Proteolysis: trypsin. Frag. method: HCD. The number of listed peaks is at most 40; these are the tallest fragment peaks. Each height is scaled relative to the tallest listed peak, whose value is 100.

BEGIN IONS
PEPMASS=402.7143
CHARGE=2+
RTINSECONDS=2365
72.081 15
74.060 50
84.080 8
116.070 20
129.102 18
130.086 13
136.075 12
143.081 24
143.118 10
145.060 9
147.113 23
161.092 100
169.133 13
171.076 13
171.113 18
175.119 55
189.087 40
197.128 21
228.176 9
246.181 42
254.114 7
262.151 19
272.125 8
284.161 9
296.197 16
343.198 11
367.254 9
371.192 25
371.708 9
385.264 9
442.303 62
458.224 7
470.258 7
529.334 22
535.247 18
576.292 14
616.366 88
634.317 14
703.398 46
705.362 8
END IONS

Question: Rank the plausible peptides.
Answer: VAVTGDSR
Probability correct: 98%
Other candidates: -

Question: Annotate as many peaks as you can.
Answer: 175.119 [y1]; 262.151 [y2]; 535.247 [y5]; 634.317 [y6]; 171.113 [b2]; 143.118 [a2]; 72.081 [immonium V]; 74.060 [immonium T]
Likely co-fragmented peptide: TSSSPVVK (2+, m/z 402.73): 147.113 [y1]; 189.087 [b2]; 246.181 [y2]; 442.303 [y4]; 529.334 [y5]; 616.366 [y6]; 703.398 [y7]